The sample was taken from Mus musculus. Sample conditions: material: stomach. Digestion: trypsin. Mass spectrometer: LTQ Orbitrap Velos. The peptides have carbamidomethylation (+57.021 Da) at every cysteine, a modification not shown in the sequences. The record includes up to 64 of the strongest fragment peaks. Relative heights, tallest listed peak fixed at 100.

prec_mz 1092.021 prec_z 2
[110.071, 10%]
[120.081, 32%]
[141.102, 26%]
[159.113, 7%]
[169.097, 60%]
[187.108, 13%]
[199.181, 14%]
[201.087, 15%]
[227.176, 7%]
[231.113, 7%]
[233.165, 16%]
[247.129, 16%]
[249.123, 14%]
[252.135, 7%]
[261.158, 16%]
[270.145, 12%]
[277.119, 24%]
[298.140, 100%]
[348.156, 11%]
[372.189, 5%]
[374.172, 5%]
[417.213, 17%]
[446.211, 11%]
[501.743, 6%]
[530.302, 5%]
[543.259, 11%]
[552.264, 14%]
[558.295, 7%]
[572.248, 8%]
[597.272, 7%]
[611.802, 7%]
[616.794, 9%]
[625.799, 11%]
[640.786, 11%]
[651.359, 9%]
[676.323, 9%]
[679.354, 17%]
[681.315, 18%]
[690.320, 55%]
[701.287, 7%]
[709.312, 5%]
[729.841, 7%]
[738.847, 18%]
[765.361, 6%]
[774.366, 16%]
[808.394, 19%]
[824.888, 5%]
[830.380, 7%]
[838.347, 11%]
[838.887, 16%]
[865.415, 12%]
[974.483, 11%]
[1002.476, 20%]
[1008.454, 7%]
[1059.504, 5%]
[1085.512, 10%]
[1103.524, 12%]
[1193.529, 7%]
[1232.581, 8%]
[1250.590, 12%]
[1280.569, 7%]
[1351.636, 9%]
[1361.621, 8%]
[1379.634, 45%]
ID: VSGQGLHEGHTFEPAEFIID
Match confidence: near certain, 99%
Calculated mass: 2182.0331 Da; Bond coverage: 13 of 19; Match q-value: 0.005; From protein: Filamin-A (Flna, Q8BTM8); Neutral mass: 2182.027 Da; Stretches of unproven order: V1-S2, G3-Q4, G5-H7, F17-I18, I19-D20
Peaks accounted for: 247.13 [y2]; 187.11 [b2]; 372.19 [b4]; 679.35 [b7]; 808.39 [b8]; 865.42 [b9]; 1002.48 [b10]; 501.74 [b10^2+]; 1103.52 [b11]; 552.26 [b11^2+]; 1250.59 [b12]; 625.80 [b12^2+]; 1379.63 [b13]; 690.32 [b13^2+]; 738.85 [b14^2+]; 774.37 [b15^2+]; 838.89 [b16^2+]; 169.10 [b2-H2O]; 1085.51 [b11-H2O]; 543.26 [b11-H2O^2+]; 1232.58 [b12-H2O]; 616.79 [b12-H2O^2+]; 1361.62 [b13-H2O]; 681.32 [b13-H2O^2+]; 729.84 [b14-H2O^2+]; 765.36 [b15-H2O^2+]; 830.38 [b16-NH3^2+]; 159.11 [a2]; 651.36 [a7]; 974.48 [a10]; 1351.64 [a13]; 199.18 [internal II-CO]; 201.09 [internal AE]; 227.18 [internal II]; 231.11 [internal TF-H2O]; 233.17 [internal FI-CO]; 249.12 [internal TF]; 261.16 [internal FI]; 277.12 [internal FE]; 298.14 [internal EPA]; 348.16 [internal AEF]; 374.17 [internal FEP]; 558.30 [internal PAEFI]; 110.07 [imm. H]; 120.08 [imm. F]